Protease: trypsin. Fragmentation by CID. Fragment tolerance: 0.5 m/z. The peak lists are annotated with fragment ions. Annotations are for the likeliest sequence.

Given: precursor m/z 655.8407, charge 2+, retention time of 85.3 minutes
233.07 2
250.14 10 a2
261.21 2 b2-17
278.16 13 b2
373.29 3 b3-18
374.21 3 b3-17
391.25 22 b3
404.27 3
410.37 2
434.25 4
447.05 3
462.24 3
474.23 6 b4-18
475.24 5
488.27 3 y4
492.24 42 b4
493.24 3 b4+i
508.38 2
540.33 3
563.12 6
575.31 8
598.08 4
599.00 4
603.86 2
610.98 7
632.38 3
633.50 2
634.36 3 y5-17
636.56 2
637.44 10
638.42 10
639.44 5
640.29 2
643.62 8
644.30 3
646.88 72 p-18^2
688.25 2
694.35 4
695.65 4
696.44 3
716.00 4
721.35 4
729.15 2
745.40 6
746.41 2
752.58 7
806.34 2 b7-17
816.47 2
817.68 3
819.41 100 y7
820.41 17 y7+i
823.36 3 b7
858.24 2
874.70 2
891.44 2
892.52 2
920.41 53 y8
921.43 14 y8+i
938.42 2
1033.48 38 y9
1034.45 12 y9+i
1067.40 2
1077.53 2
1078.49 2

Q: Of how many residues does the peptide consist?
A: It contains 11 residues.

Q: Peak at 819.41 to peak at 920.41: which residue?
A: Measured gap 101.00 versus residue mass 101.05: a match to threonine (T).

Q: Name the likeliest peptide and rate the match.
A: NYLTPAYELAR, confident

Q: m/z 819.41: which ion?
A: m/z 819.41 is y7: the last 7 residues (PAYELAR), charge 1+.

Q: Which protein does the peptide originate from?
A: Src kinase-associated phosphoprotein 2 (A0A8W8JQR1), residues 421 to 431; the same sequence is also encoded elsewhere (other genes: 7).

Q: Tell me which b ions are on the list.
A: b2, b3, b4 and b7.

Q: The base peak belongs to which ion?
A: m/z 819.41 is assigned as y7, that is, the last 7 residues (PAYELAR), charge 1+.